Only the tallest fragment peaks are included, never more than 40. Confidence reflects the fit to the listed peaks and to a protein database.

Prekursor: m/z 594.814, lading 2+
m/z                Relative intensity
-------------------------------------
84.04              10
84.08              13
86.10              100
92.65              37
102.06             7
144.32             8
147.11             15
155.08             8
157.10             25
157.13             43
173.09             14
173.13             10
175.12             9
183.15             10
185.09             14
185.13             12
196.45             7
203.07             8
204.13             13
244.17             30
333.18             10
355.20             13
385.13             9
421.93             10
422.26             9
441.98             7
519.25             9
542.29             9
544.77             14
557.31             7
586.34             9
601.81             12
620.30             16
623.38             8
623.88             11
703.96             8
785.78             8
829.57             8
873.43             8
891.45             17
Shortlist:
1. SPIGTLTWEGK (confident, 99%)
Calculated monoisotopic mass: 1187.6186 Da; Bonds covered: 8 of 10; Organism: Sparus aurata; Neutral mass: 1187.613 Da; Order not shown by the fragments: S1-P2, T5-L6
Annotated peaks: 147.11 y1 | 204.13 y2 | 333.18 y3 | 519.25 y4 | 620.30 y5 | 891.45 y8 | 185.09 b2 | 355.20 b4 | 542.29 y10-H2O^2 | 157.10 a2 | 84.04 imm. E-H2O | 84.08 imm. K-NH3 | 86.10 imm. L/I | 102.06 imm. E

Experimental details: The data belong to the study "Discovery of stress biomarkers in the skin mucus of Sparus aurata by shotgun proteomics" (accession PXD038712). Derived from Sparus aurata. Sample details: material: skin mucus; treatment: hypoxia. Cleavage enzyme: trypsin. Acquisition instrument: Q Exactive.